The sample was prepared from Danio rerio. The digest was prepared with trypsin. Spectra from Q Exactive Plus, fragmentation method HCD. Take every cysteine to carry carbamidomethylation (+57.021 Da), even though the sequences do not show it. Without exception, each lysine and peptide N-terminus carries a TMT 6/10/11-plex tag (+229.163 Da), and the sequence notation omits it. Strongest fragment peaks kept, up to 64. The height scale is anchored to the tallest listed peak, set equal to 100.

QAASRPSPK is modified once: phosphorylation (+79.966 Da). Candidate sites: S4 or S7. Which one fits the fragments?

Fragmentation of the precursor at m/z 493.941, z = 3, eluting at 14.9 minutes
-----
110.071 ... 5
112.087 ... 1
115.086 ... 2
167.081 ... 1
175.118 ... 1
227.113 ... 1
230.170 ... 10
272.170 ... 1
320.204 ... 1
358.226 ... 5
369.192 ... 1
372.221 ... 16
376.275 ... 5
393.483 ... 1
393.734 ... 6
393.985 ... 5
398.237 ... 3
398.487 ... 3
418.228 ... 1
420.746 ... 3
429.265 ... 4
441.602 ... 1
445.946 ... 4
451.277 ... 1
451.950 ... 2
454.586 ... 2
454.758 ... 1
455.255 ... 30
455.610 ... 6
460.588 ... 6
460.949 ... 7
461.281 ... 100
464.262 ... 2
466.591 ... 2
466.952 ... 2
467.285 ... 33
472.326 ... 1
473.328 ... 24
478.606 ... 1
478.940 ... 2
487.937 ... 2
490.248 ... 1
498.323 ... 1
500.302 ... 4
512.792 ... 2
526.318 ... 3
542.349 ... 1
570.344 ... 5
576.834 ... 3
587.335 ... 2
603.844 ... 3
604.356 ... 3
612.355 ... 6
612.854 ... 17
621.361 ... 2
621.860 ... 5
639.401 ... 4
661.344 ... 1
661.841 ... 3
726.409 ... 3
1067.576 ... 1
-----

The modification lies on S7, hence QAASRPS(+79.97)PK. Localization to S7 is in line with b5^2 at 372.221, b6^2 at 420.746 and b4 at 587.335; localization to S4 is not.

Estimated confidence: very strong, 99%
Peak labels:
- 461.281: precursor-H3PO4^3
- 455.255: b7-H3PO4^2
- 473.328: y2
- 372.221: b5^2
- 230.170: cleaved tag
- 376.275: y1
- 358.226: b1
- 639.401: y4-H3PO4
- 500.302: b3
- 429.265: b2
- 726.409: b5-NH3
- 420.746: b6^2
- 587.335: b4
- 487.937: precursor-H2O^3
- 320.204: y4-H3PO4^2
- 112.087: immonium R-NH3
- 369.192: y4^2
- 542.349: y3-H3PO4